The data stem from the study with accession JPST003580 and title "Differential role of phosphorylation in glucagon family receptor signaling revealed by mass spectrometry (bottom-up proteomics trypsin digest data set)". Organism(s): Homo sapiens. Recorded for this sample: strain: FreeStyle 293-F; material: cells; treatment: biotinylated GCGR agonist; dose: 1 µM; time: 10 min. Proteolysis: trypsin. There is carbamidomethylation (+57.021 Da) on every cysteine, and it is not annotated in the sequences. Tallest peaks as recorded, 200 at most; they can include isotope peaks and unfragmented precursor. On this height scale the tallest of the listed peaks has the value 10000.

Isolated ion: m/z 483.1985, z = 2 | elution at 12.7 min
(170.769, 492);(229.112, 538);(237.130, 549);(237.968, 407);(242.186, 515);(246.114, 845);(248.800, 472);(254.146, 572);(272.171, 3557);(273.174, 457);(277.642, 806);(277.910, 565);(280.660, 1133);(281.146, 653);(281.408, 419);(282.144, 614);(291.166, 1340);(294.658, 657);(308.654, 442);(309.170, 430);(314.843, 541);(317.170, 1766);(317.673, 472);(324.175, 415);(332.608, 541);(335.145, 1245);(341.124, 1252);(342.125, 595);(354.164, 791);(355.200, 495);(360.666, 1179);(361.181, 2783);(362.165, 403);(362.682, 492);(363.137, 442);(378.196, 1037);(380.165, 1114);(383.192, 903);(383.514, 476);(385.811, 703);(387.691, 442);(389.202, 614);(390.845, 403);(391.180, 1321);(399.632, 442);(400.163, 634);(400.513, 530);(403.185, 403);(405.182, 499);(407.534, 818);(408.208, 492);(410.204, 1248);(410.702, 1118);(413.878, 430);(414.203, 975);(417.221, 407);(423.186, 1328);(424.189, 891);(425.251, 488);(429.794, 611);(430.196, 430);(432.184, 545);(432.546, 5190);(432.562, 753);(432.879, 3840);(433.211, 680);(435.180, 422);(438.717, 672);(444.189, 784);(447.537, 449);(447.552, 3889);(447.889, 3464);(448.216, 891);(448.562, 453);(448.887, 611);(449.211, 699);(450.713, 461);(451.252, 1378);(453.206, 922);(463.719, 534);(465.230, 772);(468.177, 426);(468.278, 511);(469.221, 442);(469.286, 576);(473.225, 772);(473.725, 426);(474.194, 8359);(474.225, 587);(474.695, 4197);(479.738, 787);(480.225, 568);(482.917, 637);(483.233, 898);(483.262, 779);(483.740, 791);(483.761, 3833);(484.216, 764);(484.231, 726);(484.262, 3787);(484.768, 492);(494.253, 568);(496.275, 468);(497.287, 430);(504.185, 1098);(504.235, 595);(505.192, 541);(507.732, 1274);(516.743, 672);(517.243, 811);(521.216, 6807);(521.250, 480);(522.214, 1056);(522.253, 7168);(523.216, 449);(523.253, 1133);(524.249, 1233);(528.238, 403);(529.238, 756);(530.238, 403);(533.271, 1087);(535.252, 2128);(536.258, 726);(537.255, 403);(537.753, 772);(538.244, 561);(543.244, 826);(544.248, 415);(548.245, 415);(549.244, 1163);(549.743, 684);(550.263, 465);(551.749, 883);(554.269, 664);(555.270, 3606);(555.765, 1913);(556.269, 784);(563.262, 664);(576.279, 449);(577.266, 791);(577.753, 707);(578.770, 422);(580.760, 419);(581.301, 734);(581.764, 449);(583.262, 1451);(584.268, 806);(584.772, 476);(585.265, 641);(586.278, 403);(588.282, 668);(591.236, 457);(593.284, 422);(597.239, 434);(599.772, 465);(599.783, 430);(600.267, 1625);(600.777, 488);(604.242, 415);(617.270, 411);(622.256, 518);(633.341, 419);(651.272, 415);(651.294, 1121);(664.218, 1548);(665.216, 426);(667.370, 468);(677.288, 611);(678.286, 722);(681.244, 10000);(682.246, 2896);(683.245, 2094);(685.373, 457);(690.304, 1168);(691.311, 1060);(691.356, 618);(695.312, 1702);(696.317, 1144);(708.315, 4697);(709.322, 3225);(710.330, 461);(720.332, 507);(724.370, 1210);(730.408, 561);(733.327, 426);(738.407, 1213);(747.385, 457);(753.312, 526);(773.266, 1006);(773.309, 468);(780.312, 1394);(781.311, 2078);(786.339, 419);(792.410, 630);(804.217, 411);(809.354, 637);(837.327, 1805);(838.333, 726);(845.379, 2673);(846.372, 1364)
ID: QGVCCADR
Chance of being right: 0.99
PTMs: only the fixed ones | Chemical formula: C35H60N14O14S2 | Theoretical neutral mass: 964.3855 Da | Error: -3.1 ppm | Intensity explained: 22% | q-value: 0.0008 | Source protein: Progranulin (GRN, P28799) | Observed mass: 964.382 Da
Ions assigned:
y5-NH3^2 332.608
y5^2 341.124
y3 361.181
precursor-H2O^2 474.194
precursor-H2O^2 M+1 474.695
y4-NH3 504.185
y4-NH3 M+1 505.192
y4 521.216
y4 M+1 522.214
y4 M+2 523.216
y5-NH3 664.218
y5-NH3 M+1 665.216
y5 681.244
y5 M+1 682.246
y5 M+2 683.245
b7-H2O 773.266
y6 780.312
y7 837.327
y7 M+1 838.333